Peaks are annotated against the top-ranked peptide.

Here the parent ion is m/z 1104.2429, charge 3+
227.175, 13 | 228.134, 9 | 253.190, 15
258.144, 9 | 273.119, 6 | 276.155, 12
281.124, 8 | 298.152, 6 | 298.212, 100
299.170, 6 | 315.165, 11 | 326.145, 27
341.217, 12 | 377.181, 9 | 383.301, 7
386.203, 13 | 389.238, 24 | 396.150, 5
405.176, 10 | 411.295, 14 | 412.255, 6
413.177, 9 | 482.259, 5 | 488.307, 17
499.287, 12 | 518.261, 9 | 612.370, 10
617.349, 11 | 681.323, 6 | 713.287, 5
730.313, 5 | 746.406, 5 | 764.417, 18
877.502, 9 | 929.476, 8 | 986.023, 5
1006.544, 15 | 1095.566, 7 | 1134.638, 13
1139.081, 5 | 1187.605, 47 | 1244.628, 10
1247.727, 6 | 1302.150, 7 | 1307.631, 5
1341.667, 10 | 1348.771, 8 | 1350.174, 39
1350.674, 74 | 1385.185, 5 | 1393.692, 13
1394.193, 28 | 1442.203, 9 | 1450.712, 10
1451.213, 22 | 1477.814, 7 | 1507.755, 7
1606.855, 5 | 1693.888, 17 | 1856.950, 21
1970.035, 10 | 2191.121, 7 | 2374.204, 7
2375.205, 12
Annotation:
ion	m/z
y2+ +EK	276.155
y3+ +L	389.238
y4+ +V	488.307
y5+ +E	617.349
y6+ +F	764.417
y7+ +I	877.502
y8+ +E	1006.544
y9+ +K	1134.638
y10+ +L	1247.727
y11+ +T	1348.771
y12+ +E	1477.814
y13+ +E	1606.855
y14+ +S	1693.888
y15+ +Y	1856.950
y16+ +I	1970.035
y18++ +GY	1095.566
y19++ +S	1139.081
y20+ +P	2374.204
y20++	1187.605
y21++ +N	1244.628
y23++ +PN	1350.174
y24++ +S	1393.692
y25++ +N	1450.712
b3+ +AII	298.212
b4+ +I	411.295
b6+ +NS	612.370
b13+	1341.667
y2-H2O+	258.144
y6-H2O+	746.406
y24-NH3++	1385.185
y25-NH3++	1442.203
a4+	383.301
int. II	227.175
int. IN	228.134
int. INS	315.165
int. PNN	326.145
int. IIN	341.217
int. PSGY	405.176
int. NSPN	413.177
int. PSGYI	518.261
int. PSGYIY	681.323
y23++ iso1	1350.674
y24++ iso1	1394.193
y25++ iso1	1451.213
y20+ iso1	2375.205
Candidate: AIIINSPNNPSGYIYSEETLKEIFEVLEK
Posterior probability: 0.99
Elemental formula: C151H236N34O49
Precursor error: +1.5 ppm
Intensity explained: 84%
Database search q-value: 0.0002
From protein: Aminotransferase (Cthe_0580, A3DCY7)
Position in protein: 172-200
Precursor neutral mass: 3309.707 Da
Residues whose order the peaks leave open: A1-I3, P7-N8, G12-Y13, E28-K29

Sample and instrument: Sample details: organism: SEM1b microbial consortium (Ruminiclostridium thermocellum, Coprothermobacter proteolyticus, Methanothermobacter thermautotrophicus and others); material: cells from culture; medium: spruce cellulose medium; time: 18 h. Proteins were cut into peptides with trypsin. The mass spectrometer used was Q Exactive, with HCD as the fragmentation method.